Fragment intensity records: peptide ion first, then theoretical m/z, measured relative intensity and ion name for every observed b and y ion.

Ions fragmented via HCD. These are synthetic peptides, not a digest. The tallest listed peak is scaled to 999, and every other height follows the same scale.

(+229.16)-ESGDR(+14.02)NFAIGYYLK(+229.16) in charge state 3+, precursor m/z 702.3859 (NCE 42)
376.28[999] [y1]
489.36[619] [y2]
618.29[609] [b4]
652.42[410] [y3]
645.84[380] [b10 2+]
359.21[320] [b1]
727.37[230] [b11 2+]
503.27[190] [b3]
560.78[170] [b8 2+]
617.32[160] [b9 2+]
815.49[140] [y4]
525.26[120] [b7 2+]
446.24[110] [b2]
451.73[110] [b6 2+]
985.59[110] [y6]
394.71[100] [b5 2+]
744.43[70] [y10 2+]
808.90[70] [b12 2+]
1056.63[40] [y7]
788.41[30] [b5]
865.44[30] [b13 2+]
873.97[30] [y13 2+]
1049.52[30] [b7]
1120.56[30] [b8]
1453.73[20] [b11]

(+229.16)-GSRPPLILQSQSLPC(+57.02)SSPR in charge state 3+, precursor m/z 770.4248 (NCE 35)
703.32[999] [y6]
747.44[669] [b12 2+]
1118.53[559] [y10]
903.44[450] [y8]
596.37[430] [b9 2+]
175.12[400] [y1]
1246.58[330] [y11]
703.92[320] [b11 2+]
803.98[310] [b13 2+]
359.20[290] [y3]
1031.49[270] [y9]
639.89[260] [b10 2+]
1359.67[260] [y12]
475.80[250] [b7 2+]
419.26[210] [b6 2+]
816.40[210] [y7]
272.17[180] [y2]
352.16[140] [y6 2+]
446.24[140] [y4]
950.60[140] [b7]
530.32[130] [b3]
606.27[130] [y5]
1068.08[130] [b18 2+]
1472.75[110] [y13]
837.51[100] [b6]
1779.94[100] [y16]
1063.68[90] [b8]
265.67[80] [b3 2+]
890.47[70] [y16 2+]
1191.74[70] [b9]
1278.77[50] [b10]
287.19[40] [b1]

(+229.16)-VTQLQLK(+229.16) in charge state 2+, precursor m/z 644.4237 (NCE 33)
329.24[999] [b1]
376.28[939] [y1]
959.61[609] [y6]
558.34[450] [b3]
489.36[440] [y2]
617.42[400] [y3]
730.50[370] [y4]
799.49[370] [b5]
430.29[350] [b2]
671.43[340] [b4]
912.57[300] [b6]
858.56[180] [y5]

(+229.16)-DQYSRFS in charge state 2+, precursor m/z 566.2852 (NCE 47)
473.26[999] [b2]
345.20[749] [b1]
636.32[360] [b3]
787.37[310] [y6]
723.35[190] [b4]
253.12[130] [y2]
409.22[120] [y3]
440.23[90] [b5 2+]
496.25[90] [y4]
659.31[60] [y5]
106.05[40] [y1]

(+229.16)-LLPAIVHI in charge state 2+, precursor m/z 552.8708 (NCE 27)
269.16[999] [y2]
836.58[330] [b6]
737.51[230] [b5]
487.32[150] [b7 2+]
456.34[140] [b2]
368.23[130] [y3]
624.43[90] [b4]
343.25[60] [b1]
649.40[10] [y6]

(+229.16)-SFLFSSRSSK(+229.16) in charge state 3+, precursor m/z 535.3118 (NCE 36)
550.34[999] [y3]
577.35[939] [b3]
463.31[470] [y2]
464.27[470] [b2]
527.80[390] [b7 2+]
644.37[340] [y9 2+]
376.28[250] [y1]
317.20[230] [b1]
514.29[230] [y7 2+]
811.46[230] [b5]
397.24[160] [y5 2+]
570.83[120] [y8 2+]
571.31[110] [b8 2+]
614.83[100] [b9 2+]
898.49[90] [b6]
353.72[30] [y4 2+]
440.76[30] [y6 2+]
1027.57[30] [y7]

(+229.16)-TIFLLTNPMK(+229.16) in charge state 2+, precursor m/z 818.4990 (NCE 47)
331.22[999] [b1]
591.37[779] [b3]
444.30[719] [b2]
376.28[460] [y1]
604.37[420] [y3]
704.45[340] [b4]
507.32[100] [y2]
817.54[100] [b5]
718.41[70] [y4]
819.46[40] [y5]
918.59[20] [b6]
932.54[10] [y6]
1032.63[10] [b7]

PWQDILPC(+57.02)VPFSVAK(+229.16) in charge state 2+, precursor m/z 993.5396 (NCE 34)
527.22[999] [b4]
1233.69[989] [y9]
877.53[949] [y6]
640.31[529] [b5]
284.14[470] [b2]
412.20[440] [b3]
447.31[240] [y2]
376.28[230] [y1]
753.39[230] [b6]
1346.77[170] [y10]
633.41[140] [y4]
546.38[100] [y3]
976.60[100] [y7]
1136.63[60] [y8]
1574.88[30] [y12]
617.35[20] [y9 2+]
780.48[20] [y5]
1459.85[20] [y11]

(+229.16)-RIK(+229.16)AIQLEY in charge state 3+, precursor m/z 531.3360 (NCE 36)
584.90[999] [b6 2+]
182.08[260] [y1]
705.96[250] [b8 2+]
520.87[240] [b5 2+]
641.44[230] [b7 2+]
464.33[70] [b4 2+]
386.27[30] [b1]
1040.73[30] [b5]
311.12[20] [y2]
428.81[20] [b3 2+]
499.36[20] [b2]
856.61[20] [b3]

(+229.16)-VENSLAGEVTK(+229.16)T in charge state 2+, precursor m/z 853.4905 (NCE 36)
1029.54[999] [b8]
772.44[949] [b5]
659.36[929] [b4]
863.50[859] [y6]
843.48[799] [b6]
329.24[719] [b1]
458.28[709] [b2]
578.37[709] [y3]
934.54[699] [y7]
793.96[599] [b11 2+]
572.32[539] [b3]
677.44[490] [y4]
1128.61[470] [b9]
477.32[450] [y2]
1377.74[400] [y11]
900.50[350] [b7]
1248.70[290] [y10]
1047.62[270] [y8]
1134.66[240] [y9]
1229.66[220] [b10]
806.48[160] [y5]

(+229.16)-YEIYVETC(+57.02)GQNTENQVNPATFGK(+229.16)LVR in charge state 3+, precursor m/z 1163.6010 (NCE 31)
1217.76[999] [y9]
1331.80[739] [y10]
609.38[629] [y9 2+]
897.49[609] [b5]
1026.53[579] [b6]
798.42[549] [b4]
666.40[480] [y10 2+]
1127.58[480] [b7]
635.36[420] [b3]
522.28[410] [b2]
836.99[380] [y13 2+]
1296.66[310] [y21 2+]
1232.13[250] [y20 2+]
1101.60[220] [y18 2+]
1430.87[220] [y11]
175.12[200] [y1]
1427.72[200] [y23 2+]
1472.69[200] [b10]
1009.06[190] [y16 2+]
1287.61[190] [b8]
801.55[180] [y5]
1346.19[170] [y22 2+]
948.62[150] [y6]
1181.61[140] [y19 2+]
393.23[120] [b1]
715.94[120] [y11 2+]
779.97[120] [y12 2+]
901.51[120] [y14 2+]
952.03[120] [y15 2+]
1049.67[120] [y7]
1657.84[120] [b25 2+]
1586.74[110] [b11]
525.34[100] [y7 2+]
1484.26[100] [y24 2+]
1344.63[90] [b9]
1672.97[90] [y13]
1558.93[80] [y12]
1073.08[70] [y17 2+]
387.27[60] [y3]
1548.78[60] [y25 2+]
1816.83[60] [b13]

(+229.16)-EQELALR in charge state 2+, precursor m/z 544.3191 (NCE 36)
800.44[999] [b5]
175.12[949] [y1]
729.40[769] [b4]
616.31[759] [b3]
472.32[300] [y4]
913.52[300] [b6]
359.21[170] [b1]
487.27[170] [b2]
601.37[70] [y5]
288.20[50] [y2]

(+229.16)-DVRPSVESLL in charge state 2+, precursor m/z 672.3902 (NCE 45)
345.20[999] [b1]
506.78[509] [b7 2+]
444.27[480] [b2]
999.58[440] [y9]
550.30[280] [b8 2+]
132.10[150] [y1]
392.73[130] [b5 2+]
245.19[120] [y2]
600.37[80] [b3]
442.26[70] [b6 2+]
606.84[60] [b9 2+]
1012.56[60] [b7]
744.41[30] [y7]
1099.59[30] [b8]
784.45[20] [b5]
900.51[20] [y8]
697.42[10] [b4]